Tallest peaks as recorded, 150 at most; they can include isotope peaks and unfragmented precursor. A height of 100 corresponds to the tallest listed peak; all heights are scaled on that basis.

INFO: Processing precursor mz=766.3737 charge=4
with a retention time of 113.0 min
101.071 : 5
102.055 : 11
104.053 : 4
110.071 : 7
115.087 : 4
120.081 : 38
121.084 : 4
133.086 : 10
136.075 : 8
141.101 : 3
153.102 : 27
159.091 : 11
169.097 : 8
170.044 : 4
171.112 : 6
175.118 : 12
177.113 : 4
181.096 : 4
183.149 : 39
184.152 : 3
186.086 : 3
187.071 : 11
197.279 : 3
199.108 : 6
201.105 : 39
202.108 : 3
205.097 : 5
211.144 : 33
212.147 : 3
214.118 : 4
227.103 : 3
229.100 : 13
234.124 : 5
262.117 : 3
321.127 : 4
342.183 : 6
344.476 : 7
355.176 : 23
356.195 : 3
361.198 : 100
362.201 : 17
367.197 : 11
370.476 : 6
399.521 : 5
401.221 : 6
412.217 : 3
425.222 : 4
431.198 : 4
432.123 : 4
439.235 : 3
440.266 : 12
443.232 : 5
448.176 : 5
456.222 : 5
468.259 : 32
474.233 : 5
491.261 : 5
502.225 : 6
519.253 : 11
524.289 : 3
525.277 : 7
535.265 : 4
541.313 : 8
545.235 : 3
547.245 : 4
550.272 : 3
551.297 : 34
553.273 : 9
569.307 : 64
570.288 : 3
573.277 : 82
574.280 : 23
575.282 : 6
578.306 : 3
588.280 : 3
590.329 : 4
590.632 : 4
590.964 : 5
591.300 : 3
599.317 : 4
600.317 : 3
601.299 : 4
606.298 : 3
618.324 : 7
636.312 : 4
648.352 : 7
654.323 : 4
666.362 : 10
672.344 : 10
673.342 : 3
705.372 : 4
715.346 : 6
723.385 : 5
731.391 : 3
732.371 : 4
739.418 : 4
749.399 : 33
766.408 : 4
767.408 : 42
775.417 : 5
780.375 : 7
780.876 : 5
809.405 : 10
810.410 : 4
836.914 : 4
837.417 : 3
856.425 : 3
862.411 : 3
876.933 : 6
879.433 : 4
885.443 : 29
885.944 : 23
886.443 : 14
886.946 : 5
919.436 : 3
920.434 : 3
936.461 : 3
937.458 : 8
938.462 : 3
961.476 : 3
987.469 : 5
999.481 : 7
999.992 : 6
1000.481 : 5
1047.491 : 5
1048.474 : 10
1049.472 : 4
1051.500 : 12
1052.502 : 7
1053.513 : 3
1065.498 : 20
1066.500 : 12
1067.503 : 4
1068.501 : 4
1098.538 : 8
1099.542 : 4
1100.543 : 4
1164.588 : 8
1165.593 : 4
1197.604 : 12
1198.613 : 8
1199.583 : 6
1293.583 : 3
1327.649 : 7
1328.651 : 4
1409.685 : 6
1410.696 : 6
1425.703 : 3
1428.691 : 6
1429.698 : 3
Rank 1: LGQGYVNFGEPMPLMTYLNQHVPDWR (confidence 99%)
Modifications: none
Calculated monoisotopic mass: 3061.4579 Da
Error: +2.6 ppm
Peptide ends: one end was not made by the enzyme
Residues the ladder does not order: L1-G2, Q3-G4, P11-M12, P23-D24
Peak identities: 101.071 (immonium Q), 102.055 (immonium E), 104.053 (immonium M), 110.071 (immonium H), 120.081 (immonium F), 121.084 (immonium F M+1), 136.075 (immonium Y), 153.102 (b2-H2O), 159.091 (immonium W), 171.112 (b2), 175.118 (y1), 183.149 (internal PL-CO), 184.152 (internal PL-CO M+1), 186.086 (internal GQ), 187.071 (internal GE), 199.108 (internal EP-CO), 201.105 (internal PM-CO), 202.108 (internal PM-CO M+1), 205.097 (internal FG), 211.144 (internal PL), 212.147 (internal PL M+1), 214.118 (internal VN), 227.103 (internal EP), 229.100 (internal PM), 234.124 (internal NF-CO), 262.117 (internal NF), 342.183 (internal MPL), 356.195 (b4), 361.198 (y2), 362.201 (y2 M+1), 439.235 (internal PMPL), 443.232 (internal PLMT), 491.261 (a5), 502.225 (b5-NH3), 519.253 (b5), 573.277 (y4), 574.280 (y4 M+1), 575.282 (y4 M+2), 590.329 (a6), 590.632 (y14^3), 590.964 (y14^3 M+1), 591.300 (y14^3 M+2), 601.299 (b6-NH3), 606.298 (internal PLMTY), 618.324 (b6), 654.323 (y5-H2O), 672.344 (y5), 673.342 (y5 M+1), 715.346 (b7-NH3), 732.371 (b7), 780.375 (y12^2), 780.876 (y12^2 M+1), 809.405 (y6), 810.410 (y6 M+1), 836.914 (y13^2), 837.417 (y13^2 M+1), 862.411 (b8-NH3), 876.933 (y14-NH3^2), 879.433 (b8), 885.443 (y14^2), 885.944 (y14^2 M+1), 886.443 (y14^2 M+2), 886.946 (y14^2 M+3), 919.436 (b9-NH3), 920.434 (b9-NH3 M+1), 936.461 (b9), 937.458 (y7), 938.462 (y7 M+1), 999.481 (y16^2), 1047.491 (b10-H2O), 1048.474 (b10-NH3), 1049.472 (b10-NH3 M+1), 1051.500 (y8), 1052.502 (y8 M+1), 1053.513 (y8 M+2), 1065.498 (b10), 1066.500 (b10 M+1), 1067.503 (b10 M+2), 1068.501 (b10 M+3), 1164.588 (y9), 1165.593 (y9 M+1), 1293.583 (b12), 1327.649 (y10), 1328.651 (y10 M+1), 1428.691 (y11), 1429.698 (y11 M+1)

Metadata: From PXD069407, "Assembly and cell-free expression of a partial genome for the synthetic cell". Recorded for this sample: material: cell-free expression reaction (PURE system); time: 16 h at 37 °C; extract: tryptic digest. Protein cleavage by trypsin. Instrument = Q Exactive.